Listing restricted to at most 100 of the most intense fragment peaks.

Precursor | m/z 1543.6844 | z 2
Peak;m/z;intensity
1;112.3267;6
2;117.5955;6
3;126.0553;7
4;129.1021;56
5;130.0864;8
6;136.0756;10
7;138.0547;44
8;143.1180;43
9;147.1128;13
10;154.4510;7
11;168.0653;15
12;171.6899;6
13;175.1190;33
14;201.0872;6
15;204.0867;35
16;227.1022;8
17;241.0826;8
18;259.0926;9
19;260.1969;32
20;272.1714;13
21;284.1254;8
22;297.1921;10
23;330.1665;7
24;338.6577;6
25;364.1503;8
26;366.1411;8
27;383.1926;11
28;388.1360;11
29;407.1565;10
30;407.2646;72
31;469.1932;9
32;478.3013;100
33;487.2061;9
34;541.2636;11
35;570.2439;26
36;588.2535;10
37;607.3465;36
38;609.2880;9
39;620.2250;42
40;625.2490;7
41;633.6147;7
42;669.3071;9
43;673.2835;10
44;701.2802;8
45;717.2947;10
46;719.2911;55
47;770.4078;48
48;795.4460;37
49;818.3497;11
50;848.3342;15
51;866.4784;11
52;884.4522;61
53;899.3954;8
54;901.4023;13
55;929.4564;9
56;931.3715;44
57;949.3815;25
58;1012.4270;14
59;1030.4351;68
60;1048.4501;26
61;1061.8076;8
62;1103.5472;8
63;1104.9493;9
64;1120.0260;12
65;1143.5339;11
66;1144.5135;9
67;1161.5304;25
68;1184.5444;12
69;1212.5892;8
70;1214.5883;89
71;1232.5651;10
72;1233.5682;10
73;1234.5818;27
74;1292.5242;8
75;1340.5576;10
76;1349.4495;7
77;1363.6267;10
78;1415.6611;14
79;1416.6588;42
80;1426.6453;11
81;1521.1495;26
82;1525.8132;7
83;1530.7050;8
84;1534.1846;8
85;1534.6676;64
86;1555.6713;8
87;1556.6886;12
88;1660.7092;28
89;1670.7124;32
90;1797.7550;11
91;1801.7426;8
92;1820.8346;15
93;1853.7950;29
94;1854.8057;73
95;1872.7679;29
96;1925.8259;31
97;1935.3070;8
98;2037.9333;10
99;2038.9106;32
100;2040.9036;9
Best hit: MTEEEVETVLAGHEDSN[+0.9840]GC[+57.0215]INYEAFLK
Probability: 0.99
Chemical formula: C131H200N32O50S2
Monoisotopic mass: 3085.3532 Da
Mass error: +0.3 ppm
Share of listed intensity explained: 65%
From protein: Myosin light chain 6B (MYL6B, P14649)
Location: 177-203
Matched peaks:
m/z 147.1128: y1
m/z 260.1969: y2
m/z 407.2646: y3
m/z 478.3013: y4
m/z 607.3465: y5
m/z 770.4078: y6
m/z 884.4522: y7
m/z 1214.5883: y10
m/z 1416.6588: y12
m/z 1660.7092: y14
m/z 1797.7550: y15
m/z 899.3954: y15^2+
m/z 1854.8057: y16
m/z 1925.8259: y17
m/z 2038.9106: y18
m/z 1120.0260: y20^2+
m/z 1184.5444: y21^2+
m/z 620.2250: b5
m/z 719.2911: b6
m/z 848.3342: b7
m/z 949.3815: b8
m/z 1048.4501: b9
m/z 1161.5304: b10
m/z 1232.5651: b11
m/z 1426.6453: b13
m/z 1555.6713: b14
m/z 1670.7124: b15
m/z 1872.7679: b17
m/z 1340.5576: b24^2+
m/z 129.1021: y1-H2O
m/z 130.0864: y1-NH3
m/z 701.2802: b6-H2O
m/z 931.3715: b8-H2O
m/z 1030.4351: b9-H2O
m/z 1143.5339: b10-H2O
m/z 1534.6676: p-H2O^2+
m/z 201.0872: EA internal
m/z 241.0826: EE-H2O internal
m/z 259.0926: EE internal
m/z 330.1665: VET internal
m/z 364.1503: YEA internal
m/z 388.1360: EEE internal
m/z 407.1565: NYE internal
m/z 487.2061: EEEV internal
m/z 136.0756: imm. Y
m/z 1233.5682: b11 13C

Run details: Sample from Homo sapiens. The sample: method: strong cation exchange fractionation; extract: strong cation exchange peptide fraction; fraction: SCX fraction 4. The digest was prepared with trypsin. Fragment ions were generated by HCD.